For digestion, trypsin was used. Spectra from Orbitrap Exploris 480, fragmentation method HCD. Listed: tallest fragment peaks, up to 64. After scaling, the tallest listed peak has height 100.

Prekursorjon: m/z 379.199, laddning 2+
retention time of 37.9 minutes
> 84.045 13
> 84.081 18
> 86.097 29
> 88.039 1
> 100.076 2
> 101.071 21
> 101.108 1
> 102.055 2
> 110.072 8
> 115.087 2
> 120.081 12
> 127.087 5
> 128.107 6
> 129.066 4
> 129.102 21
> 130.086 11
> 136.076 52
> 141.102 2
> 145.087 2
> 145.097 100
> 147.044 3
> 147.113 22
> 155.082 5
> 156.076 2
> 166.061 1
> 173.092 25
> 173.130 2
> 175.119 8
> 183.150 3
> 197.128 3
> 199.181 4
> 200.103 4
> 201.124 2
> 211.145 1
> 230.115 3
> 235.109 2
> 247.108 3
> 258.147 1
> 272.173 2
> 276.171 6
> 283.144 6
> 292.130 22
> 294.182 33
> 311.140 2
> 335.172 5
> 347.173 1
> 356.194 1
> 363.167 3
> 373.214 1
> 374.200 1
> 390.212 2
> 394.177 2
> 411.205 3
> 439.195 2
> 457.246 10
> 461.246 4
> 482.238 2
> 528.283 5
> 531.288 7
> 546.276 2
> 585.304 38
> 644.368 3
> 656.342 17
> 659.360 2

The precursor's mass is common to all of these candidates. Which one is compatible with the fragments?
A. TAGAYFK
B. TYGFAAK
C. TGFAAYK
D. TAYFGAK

A, sequence TAGAYFK.

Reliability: 0.99
Marked peaks: {"147.11": "y1", "294.18": "y2", "457.25": "y3", "528.28": "y4", "585.30": "y5", "656.34": "y6", "173.09": "b2", "230.12": "b3", "129.10": "y1-H2O", "130.09": "y1-NH3", "276.17": "y2-H2O", "155.08": "b2-H2O", "283.14": "b4-H2O", "145.10": "a2", "101.07": "internal-AG-CO", "129.07": "internal-AG", "200.10": "internal-AGA", "235.11": "internal-AY", "292.13": "internal-GAY", "311.14": "internal-YF", "363.17": "internal-AGAY", "84.08": "immonium K-NH3", "101.11": "immonium K", "120.08": "immonium F", "136.08": "immonium Y"}